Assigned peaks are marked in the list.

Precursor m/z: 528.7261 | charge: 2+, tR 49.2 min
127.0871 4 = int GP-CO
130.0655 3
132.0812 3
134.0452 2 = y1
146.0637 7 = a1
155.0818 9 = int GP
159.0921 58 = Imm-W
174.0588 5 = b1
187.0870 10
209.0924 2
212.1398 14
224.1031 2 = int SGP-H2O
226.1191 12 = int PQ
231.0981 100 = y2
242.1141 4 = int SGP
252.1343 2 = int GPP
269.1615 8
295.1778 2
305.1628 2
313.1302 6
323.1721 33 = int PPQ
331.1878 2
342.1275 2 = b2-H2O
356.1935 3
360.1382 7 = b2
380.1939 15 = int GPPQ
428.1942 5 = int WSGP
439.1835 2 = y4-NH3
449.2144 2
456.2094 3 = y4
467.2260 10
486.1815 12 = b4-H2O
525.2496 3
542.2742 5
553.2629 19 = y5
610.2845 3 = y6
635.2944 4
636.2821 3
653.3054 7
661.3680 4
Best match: [Acetyl]-MWSGPPQPD
How sure: confident
Modified residues: acetylation on the N-terminus
Chemical formula: C47H65N11O15S
Bond coverage: 7 of 8
Protein: Guanine nucleotide exchange factor for Rab-3A (RAB3IL1, Q8TBN0)
Precursor neutral mass: 1055.438 Da

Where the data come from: Organism(s): Homo sapiens. How were the ions fragmented? By HCD.